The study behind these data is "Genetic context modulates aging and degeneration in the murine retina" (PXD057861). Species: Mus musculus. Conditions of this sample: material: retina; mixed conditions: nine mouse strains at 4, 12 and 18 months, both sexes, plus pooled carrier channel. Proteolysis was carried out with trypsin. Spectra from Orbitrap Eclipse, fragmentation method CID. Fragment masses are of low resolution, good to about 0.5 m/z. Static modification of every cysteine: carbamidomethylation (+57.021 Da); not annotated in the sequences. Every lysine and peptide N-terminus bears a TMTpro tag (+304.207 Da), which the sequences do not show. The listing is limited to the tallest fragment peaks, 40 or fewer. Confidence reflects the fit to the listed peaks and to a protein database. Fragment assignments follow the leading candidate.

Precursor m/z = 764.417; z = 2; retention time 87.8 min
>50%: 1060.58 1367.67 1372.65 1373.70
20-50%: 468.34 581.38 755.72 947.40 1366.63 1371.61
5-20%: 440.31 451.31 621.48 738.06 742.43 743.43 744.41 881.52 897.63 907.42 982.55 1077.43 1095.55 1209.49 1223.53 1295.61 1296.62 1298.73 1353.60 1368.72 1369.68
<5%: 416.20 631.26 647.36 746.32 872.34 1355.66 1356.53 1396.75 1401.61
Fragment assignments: y9 at 1060.58, y8 at 947.40, b1 at 468.34, precursor-H2O^2+ at 755.72, b2 at 581.38, b6 at 1095.55, a1 at 440.31, b5 at 982.55, b4 at 881.52, y7-NH3 at 744.41, b9 at 1353.60, y6 at 647.36, y4-NH3 at 416.20
Peptide call: YIWNTLNSGR 0.99
Formula: C63[13C]7H107N17[15N]2O19
Calculated monoisotopic mass: 1526.8166 Da
Observed mass: 1526.819 Da